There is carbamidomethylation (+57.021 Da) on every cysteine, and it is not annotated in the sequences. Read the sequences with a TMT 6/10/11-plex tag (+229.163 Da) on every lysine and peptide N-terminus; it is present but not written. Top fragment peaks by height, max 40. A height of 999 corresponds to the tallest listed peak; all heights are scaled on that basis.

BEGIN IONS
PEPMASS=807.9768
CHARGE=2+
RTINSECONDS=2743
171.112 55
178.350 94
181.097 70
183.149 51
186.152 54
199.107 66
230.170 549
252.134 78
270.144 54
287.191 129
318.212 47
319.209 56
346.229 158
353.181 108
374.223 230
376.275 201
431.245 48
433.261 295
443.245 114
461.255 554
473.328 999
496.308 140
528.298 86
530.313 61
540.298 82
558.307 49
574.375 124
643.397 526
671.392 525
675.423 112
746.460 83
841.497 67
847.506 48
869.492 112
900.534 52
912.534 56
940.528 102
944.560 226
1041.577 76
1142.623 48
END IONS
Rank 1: GSSPLPTATTPK
Assignment confidence: near certain, 99%
Chemical formula: C66[13C]8H125N15[15N]2O22 | Share of listed intensity explained: 89% | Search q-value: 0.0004 | Protein: Protein misato homolog 1 (MSTO1, Q9BUK6) | Location: 141-152 | Species: Homo sapiens | Residues whose order the peaks leave open: none
Fragment ions: int PT-CO (171.112); int PT-H2O (181.097); int PT (199.107); intact tag (230.170); int PTA-H2O (252.134); int PTA (270.144); b1 (287.191); a2 (346.229); b2 (374.223); y1 (376.275); a3 (433.261); b3-H2O (443.245); b3 (461.255); y2 (473.328); a4 (530.313); b4-H2O (540.298); b4 (558.307); y3 (574.375); a5 (643.397); b5 (671.392); y4 (675.423); y5 (746.460); a7 (841.497); y6 (847.506); b7 (869.492); a8 (912.534); b8 (940.528); y7 (944.560); b9 (1041.577); b10 (1142.623)

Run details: Species listed for the study: Homo sapiens and Mus musculus. Recorded for this sample: material: patient-derived xenograft tumor; clinical group: ER-positive breast cancer; fraction: 05. Digestion: trypsin. The peptide ions were fragmented by HCD; the mass spectrometer was LTQ Orbitrap.